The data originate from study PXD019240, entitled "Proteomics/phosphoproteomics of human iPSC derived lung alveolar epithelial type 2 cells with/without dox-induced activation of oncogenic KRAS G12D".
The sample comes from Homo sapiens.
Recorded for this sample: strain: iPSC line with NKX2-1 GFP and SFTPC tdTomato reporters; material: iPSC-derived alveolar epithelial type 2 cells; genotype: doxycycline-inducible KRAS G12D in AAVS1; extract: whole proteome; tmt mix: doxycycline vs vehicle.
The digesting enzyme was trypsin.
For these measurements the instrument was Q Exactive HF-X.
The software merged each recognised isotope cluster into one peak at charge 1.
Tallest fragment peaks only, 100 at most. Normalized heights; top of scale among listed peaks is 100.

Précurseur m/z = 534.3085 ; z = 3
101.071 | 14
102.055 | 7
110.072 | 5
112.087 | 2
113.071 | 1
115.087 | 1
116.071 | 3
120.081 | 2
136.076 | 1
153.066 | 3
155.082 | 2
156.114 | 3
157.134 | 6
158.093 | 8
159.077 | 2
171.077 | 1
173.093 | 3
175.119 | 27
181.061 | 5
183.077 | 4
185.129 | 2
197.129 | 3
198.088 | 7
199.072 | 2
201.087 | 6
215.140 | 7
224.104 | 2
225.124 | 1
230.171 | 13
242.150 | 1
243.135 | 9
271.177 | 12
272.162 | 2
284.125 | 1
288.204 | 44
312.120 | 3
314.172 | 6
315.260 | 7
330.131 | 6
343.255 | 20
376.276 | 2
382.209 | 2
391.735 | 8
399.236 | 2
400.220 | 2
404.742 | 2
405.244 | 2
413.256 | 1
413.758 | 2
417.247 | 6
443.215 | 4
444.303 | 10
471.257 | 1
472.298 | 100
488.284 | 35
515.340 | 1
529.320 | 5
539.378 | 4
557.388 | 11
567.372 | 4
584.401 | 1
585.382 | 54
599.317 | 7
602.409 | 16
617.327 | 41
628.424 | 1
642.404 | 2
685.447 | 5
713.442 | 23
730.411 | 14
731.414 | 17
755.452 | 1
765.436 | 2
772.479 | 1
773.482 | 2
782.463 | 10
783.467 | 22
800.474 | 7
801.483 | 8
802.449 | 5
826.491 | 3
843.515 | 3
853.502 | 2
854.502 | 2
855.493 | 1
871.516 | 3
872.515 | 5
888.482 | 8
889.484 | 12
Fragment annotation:
175.119,y1 +R
288.204,y2 +I
417.247,y3 +E
488.284,y4 +A
617.327,y5 +E
730.411,y6 +L
888.482,y8 +SA
343.255,b1 +[+229.1629]-L
472.298,b2 +E
585.382,b3 +L
713.442,b4 +Q
800.474,b5 +S
871.516,b6 +A
158.093,y1-NH3
271.177,y2-NH3
399.236,y3-H2O
400.220,y3-NH3
471.257,y4-NH3
599.317,y5-H2O
567.372,b3-H2O
782.463,b5-H2O
853.502,b6-H2O
315.260,a1
444.303,a2
557.388,a3
685.447,a4
772.479,a5
843.515,a6
157.134,AL-CO internal
159.077,SA internal
173.093,EA-CO internal
183.077,EA-H2O internal
185.129,AL internal
201.087,EA internal
215.140,EL-CO internal
225.124,EL-H2O internal
242.150,LQ internal
243.135,EL internal
272.162,SAL internal
312.120,EAE-H2O internal
314.172,ALE internal
330.131,EAE internal
443.215,LEAE internal
101.071,immonium Q
102.055,immonium E
112.087,immonium R-NH3
230.171,cleaved tag
801.483,b5 isotope
Peptide: [+229.1629]-LELQSALEAEIR (confidence 99%)
Mods: a TMT 6/10/11-plex tag on the N-terminus; Precursor mass error: +0.1 ppm; Bond coverage: 11 of 11; Measured neutral mass: 1599.904 Da